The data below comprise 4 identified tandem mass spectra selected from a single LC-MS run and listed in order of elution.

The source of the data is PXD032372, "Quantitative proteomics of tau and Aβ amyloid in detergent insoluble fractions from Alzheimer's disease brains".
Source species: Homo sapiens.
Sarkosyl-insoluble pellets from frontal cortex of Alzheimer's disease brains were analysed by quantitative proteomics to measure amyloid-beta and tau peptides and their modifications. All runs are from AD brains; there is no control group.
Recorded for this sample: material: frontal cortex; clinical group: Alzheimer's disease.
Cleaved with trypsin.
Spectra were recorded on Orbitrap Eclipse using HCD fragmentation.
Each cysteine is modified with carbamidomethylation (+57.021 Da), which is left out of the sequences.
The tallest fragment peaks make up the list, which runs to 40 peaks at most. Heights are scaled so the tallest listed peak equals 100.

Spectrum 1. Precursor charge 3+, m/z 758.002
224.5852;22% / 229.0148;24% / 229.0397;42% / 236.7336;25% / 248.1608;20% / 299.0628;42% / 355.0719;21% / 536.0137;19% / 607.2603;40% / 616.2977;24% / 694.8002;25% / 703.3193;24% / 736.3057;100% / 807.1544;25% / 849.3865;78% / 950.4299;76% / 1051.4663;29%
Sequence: SDGVKESSESTNTTIEDEDTK [0.90]
Monoisotopic mass: 2270.9874 Da; Matched intensity: 61%
Peak identities: 248.1608 is y2+; 607.2603 is y5+; 616.2977 is b6+; 703.3193 is b7+; 736.3057 is y6+; 849.3865 is y7+; 950.4299 is y8+; 1051.4663 is y9+

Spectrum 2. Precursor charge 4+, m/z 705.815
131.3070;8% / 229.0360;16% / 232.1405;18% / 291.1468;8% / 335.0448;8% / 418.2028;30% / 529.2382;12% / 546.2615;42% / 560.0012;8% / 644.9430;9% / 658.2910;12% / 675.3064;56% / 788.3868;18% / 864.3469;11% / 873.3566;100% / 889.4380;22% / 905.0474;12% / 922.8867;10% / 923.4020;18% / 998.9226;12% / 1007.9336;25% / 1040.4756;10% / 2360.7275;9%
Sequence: AGREEEEKEQEEEGDVSTLEQGEGR [0.90]
Monoisotopic mass: 2819.2329 Da; Matched intensity: 77%
Peak identities: 232.1405 is y2+; 418.2028 is y4+; 529.2382 is y5-NH3+; 546.2615 is y5+; 658.2910 is b11++; 675.3064 is y6+; 788.3868 is y7+; 864.3469 is b15-H2O++; 873.3566 is b15++; 889.4380 is y8+; 922.8867 is b16++; 1007.9336 is b18-H2O++; 1040.4756 is b9-H2O+

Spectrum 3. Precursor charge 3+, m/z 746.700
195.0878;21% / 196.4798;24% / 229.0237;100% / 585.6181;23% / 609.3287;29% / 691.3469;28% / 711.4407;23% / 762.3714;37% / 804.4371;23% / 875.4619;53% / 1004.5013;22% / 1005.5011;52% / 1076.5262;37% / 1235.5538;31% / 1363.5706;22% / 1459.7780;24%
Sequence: GHPLGATGLAQCAELCWQLR [0.90]
Monoisotopic mass: 2237.0834 Da; Matched intensity: 39%
Peak identities: 195.0878 is b2+; 691.3469 is b8+; 762.3714 is y5+; 804.4371 is b9+; 875.4619 is b10+; 1004.5013 is y7+; 1235.5538 is y9+

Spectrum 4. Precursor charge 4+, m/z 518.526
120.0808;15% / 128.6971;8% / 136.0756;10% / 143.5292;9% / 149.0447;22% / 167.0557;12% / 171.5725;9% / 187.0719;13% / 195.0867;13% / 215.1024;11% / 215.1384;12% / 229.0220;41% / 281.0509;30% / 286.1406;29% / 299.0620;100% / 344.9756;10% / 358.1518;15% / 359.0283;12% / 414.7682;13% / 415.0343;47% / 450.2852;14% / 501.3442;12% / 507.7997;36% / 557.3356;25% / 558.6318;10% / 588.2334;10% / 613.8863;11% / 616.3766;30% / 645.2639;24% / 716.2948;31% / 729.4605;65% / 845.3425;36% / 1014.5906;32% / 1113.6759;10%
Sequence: GHYTEGAELVDAVLDVVRK [0.99]
Monoisotopic mass: 2070.0746 Da; Matched intensity: 57%
Peak identities: 136.0756 is Y immonium; 187.0719 is internal EG; 195.0867 is b2+; 215.1024 is internal VD; 286.1406 is internal VDA; 358.1518 is b3+; 414.7682 is y7++; 450.2852 is y8++; 501.3442 is y4+; 507.7997 is y9++; 557.3356 is y10++; 588.2334 is b5+; 613.8863 is y11++; 616.3766 is y5+; 645.2639 is b6+; 716.2948 is b7+; 729.4605 is y6+; 845.3425 is b8+; 1014.5906 is y9+; 1113.6759 is y10+